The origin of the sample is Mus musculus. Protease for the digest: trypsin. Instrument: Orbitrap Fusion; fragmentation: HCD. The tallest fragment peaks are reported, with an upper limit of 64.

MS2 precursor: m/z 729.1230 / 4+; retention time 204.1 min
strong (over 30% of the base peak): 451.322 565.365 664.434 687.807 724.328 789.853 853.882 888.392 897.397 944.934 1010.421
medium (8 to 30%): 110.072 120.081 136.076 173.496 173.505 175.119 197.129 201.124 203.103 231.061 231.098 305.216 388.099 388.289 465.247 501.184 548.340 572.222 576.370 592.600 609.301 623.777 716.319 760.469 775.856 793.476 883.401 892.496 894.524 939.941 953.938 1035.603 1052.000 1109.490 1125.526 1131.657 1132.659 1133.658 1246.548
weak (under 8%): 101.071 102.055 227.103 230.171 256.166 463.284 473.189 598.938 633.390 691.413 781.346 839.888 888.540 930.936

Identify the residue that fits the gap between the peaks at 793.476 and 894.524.
Gap 101.048: threonine (T), residue mass 101.048.

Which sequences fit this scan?
[TMTpro]-C[Carbamidomethyl]SGN[Deamidated]GGGDVHQGFQSLLTEVNK[TMTpro]
How sure: 99%

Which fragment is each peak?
[(101.071, "imm. Q"), (102.055, "imm. E"), (110.072, "imm. H"), (120.081, "imm. F"), (201.124, "SL internal"), (203.103, "TE-CO internal"), (231.098, "TE internal"), (305.216, "intact tag"), (451.322, "y1"), (465.247, "b1"), (548.340, "y2-NH3"), (565.365, "y2"), (609.301, "b3"), (623.777, "b10++"), (664.434, "y3"), (687.807, "b11++"), (716.319, "b12++"), (724.328, "b4"), (781.346, "b5"), (789.853, "b13++"), (793.476, "y4"), (853.882, "b14++"), (888.392, "b15-H2O++"), (894.524, "y5"), (897.397, "b15++"), (944.934, "b16-H2O++"), (953.938, "b16++"), (1010.421, "b8"), (1052.000, "b18-H2O++"), (1109.490, "b9"), (1125.526, "b19++"), (1246.548, "b10")]

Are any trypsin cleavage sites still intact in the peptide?
No missed sites.